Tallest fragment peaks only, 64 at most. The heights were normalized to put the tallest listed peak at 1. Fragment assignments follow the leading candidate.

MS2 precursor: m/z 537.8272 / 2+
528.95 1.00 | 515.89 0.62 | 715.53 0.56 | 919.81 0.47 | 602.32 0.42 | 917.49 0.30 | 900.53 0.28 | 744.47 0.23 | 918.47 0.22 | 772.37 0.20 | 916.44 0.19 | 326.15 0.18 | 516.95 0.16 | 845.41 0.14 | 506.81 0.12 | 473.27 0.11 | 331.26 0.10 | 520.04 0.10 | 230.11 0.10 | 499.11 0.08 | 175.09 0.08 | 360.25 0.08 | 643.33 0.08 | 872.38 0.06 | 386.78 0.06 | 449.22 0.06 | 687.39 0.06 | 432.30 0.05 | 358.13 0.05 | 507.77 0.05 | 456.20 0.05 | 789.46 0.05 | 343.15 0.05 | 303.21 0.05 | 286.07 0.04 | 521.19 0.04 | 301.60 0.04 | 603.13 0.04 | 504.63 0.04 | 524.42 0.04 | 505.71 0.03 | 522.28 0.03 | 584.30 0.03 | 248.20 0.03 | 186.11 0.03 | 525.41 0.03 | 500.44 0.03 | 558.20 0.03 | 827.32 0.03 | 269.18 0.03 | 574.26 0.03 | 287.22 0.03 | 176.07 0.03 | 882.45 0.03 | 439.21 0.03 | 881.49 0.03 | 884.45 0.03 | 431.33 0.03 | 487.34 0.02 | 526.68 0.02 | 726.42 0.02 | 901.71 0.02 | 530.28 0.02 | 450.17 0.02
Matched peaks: 175.09 [y1 +R]; 360.25 [y3 +GQ]; 473.27 [y4 +L]; 643.33 [y5 +K(ac)]; 744.47 [y6 +T]; 331.26 [b1 +(tmt)-T]; 432.30 [b2 +T]; 602.32 [b3 +K(ac)]; 715.53 [b4 +L]; 772.37 [b5 +G]; 900.53 [b6 +Q]; 343.15 [y3-NH3]; 726.42 [y6-H2O]; 584.30 [b3-H2O]; 882.45 [b6-H2O]; 528.95 [parent-H2O++]; 603.13 [b3 iso1]; 901.71 [b6 iso1]
Sequences that fit: {"(tmt)-TTK(ac)LGQR": "99%"}
Elemental formula: C43[13C]4H84N13[15N]O14; Calculated monoisotopic mass: 1073.6396 Da; Share of listed intensity explained: 46%; Cleavages seen: 6 of 6; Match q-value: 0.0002; From protein: Bromodomain-containing protein 4 (BRD4, O60885); Residues: 315-321; Protein's organism: Homo sapiens; Observed mass: 1073.640 Da

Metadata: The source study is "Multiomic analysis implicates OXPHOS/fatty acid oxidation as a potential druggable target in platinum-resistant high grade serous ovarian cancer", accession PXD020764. The sample derives from Homo sapiens. The sample: material: cells; health: high grade serous ovarian cancer; extract: acetyl-lysine peptide enrichment (acetylome); multiplexed conditions: cell line pairs (platinum-sensitive and resistant), carboplatin 8 h, 24 h or vehicle, plus bridge channel. Proteins were proteolysed with trypsin. The mass spectrometer used was Orbitrap Fusion, with CID as the fragmentation method. Fragment masses are of low resolution, good to about 0.5 m/z.